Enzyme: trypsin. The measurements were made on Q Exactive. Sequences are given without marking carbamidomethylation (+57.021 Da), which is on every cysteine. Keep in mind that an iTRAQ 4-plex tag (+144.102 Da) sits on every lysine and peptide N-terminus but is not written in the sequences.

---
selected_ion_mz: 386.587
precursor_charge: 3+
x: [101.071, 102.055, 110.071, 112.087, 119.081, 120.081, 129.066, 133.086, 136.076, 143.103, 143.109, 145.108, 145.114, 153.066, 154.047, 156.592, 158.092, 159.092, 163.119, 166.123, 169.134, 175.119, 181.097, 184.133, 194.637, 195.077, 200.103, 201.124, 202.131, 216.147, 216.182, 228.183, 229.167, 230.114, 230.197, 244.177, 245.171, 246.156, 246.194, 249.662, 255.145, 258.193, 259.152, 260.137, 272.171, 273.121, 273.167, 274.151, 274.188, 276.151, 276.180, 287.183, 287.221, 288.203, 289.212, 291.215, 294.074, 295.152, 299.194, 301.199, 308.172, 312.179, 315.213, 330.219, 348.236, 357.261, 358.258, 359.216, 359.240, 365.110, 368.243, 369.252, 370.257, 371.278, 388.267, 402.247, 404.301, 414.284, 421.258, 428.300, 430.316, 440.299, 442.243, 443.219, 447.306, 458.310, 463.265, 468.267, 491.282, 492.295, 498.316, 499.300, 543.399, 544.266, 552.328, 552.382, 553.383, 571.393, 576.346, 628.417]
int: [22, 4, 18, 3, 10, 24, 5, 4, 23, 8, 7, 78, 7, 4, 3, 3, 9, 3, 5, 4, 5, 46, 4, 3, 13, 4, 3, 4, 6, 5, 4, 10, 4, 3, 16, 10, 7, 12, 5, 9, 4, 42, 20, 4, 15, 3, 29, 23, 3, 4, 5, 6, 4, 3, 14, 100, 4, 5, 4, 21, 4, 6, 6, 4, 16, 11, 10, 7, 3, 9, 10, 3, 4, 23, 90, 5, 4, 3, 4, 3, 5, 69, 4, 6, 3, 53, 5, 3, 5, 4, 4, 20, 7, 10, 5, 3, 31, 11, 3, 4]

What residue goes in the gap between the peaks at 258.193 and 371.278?
Here the gap is 113.085, a match for leucine or isoleucine (L/I) with its residue mass of 113.084.

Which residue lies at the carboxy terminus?
Lysine, i.e. K.

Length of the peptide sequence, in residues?
Length: 8 residues.

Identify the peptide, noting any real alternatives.
IISLAQPK
Confidence in the match: probable, 95%
Lower-ranked matches: -

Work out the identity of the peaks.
{"101.071": "immonium Q", "145.108": "tag ion", "194.637": "y2++", "230.197": "a1", "258.193": "b1", "274.188": "y1-NH3", "291.215": "y1", "370.257": "y2-H2O", "371.278": "b2", "388.267": "y2", "430.316": "a3", "440.299": "b3-H2O", "458.310": "b3", "498.316": "y3-H2O", "499.300": "y3-NH3", "543.399": "a4", "553.383": "b4-H2O", "571.393": "b4"}

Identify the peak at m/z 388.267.
m/z 388.267, ion y2, the last 2 residues (PK), charge 1+.

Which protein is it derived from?
Sperm microtubule associated protein 2 (Spmap2, Q9JMB1), residues 328 to 335.